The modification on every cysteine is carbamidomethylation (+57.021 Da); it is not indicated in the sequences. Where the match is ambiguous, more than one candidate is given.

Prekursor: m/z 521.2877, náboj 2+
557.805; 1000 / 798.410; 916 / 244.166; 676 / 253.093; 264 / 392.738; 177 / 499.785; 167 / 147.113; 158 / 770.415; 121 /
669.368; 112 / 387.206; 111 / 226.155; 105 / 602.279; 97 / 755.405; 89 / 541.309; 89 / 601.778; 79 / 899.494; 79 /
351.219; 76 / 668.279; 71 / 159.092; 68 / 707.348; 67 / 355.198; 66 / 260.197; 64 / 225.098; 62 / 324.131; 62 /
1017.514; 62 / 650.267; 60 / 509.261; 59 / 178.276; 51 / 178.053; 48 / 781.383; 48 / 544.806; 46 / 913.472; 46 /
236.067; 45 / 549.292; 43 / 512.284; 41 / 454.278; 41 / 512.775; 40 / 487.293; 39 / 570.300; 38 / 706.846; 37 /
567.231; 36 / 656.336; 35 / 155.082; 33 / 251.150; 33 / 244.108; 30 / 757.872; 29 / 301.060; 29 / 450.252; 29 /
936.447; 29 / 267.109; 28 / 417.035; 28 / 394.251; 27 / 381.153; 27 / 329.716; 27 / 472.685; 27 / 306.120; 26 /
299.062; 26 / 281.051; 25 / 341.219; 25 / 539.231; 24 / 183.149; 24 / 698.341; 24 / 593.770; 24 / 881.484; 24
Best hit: [+43.0058]-VDGRVVEPK (confidence 85%)
Formula: C44H76N14O15
Calculated monoisotopic mass: 1040.5615 Da
Precursor error: -0.6 ppm
Bonds covered: 6 of 8
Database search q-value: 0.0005
Precursor neutral mass: 1040.561 Da
Order not shown by the fragments: G3-V5
Assignments: y1 at 147.11 | y2-H2O at 226.16 | y2 at 244.17 | y3-H2O at 355.20 | y7²⁺ at 392.74 | y8²⁺ at 450.25 | precursor-H2O²⁺ at 512.28 | precursor-NH3²⁺ at 512.78 | b5 at 570.30 | b6 at 669.37 | a7 at 770.42 | b7-NH3 at 781.38 | b7 at 798.41 | y8-H2O at 881.48 | y8 at 899.49

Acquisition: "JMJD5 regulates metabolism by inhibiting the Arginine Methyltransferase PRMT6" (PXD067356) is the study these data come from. Species in the dataset: Homo sapiens and Mus musculus. Proteolytic enzyme: trypsin. Acquisition details: instrument Orbitrap Fusion Lumos, fragmentation HCD.